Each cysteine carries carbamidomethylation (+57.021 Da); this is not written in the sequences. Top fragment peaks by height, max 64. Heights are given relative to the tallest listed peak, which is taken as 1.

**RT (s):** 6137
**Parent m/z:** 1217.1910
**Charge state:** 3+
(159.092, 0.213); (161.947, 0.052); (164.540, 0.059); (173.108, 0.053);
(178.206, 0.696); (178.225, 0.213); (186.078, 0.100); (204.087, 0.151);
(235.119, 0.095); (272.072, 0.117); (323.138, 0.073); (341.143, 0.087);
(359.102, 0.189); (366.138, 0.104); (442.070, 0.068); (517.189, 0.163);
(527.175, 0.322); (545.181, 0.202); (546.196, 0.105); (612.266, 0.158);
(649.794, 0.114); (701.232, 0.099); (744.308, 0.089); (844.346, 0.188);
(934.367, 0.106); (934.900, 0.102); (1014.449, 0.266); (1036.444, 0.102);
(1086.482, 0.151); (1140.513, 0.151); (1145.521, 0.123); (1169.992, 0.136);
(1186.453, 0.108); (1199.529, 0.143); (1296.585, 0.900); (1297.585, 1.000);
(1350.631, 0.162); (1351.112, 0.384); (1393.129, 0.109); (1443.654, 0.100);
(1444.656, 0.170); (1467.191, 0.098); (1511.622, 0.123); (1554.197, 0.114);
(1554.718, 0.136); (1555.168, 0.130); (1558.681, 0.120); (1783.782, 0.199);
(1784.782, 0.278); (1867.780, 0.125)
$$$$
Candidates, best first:
  CQ[-17.0265]SWSSMTPHWHEKTPENFPNAGLTMNYCR, 40%
Neutral mass: 3648.551 Da
Peaks accounted for: y11 13C = 1297.585; y11 = 1296.585; b4-H2O = 527.175; y15 13C = 1784.782; y8 = 1014.449; immonium W = 159.092; b4 = 545.181; y15 = 1783.782; b3 = 359.102; y6 = 844.346; y12 13C = 1444.656; a4 = 517.189; y10 = 1199.529; b2 = 272.072; y12 = 1443.654; b6-H2O = 701.232; PEN internal = 341.143; PEN-H2O internal = 323.138

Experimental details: Sample organism: Macaca mulatta. Conditions of this sample: material: depleted plasma; health: cortical injury of primary motor cortex; time: 14 days after injury (before second infusion). Proteolysis: trypsin. Acquired on Orbitrap Fusion Lumos with HCD.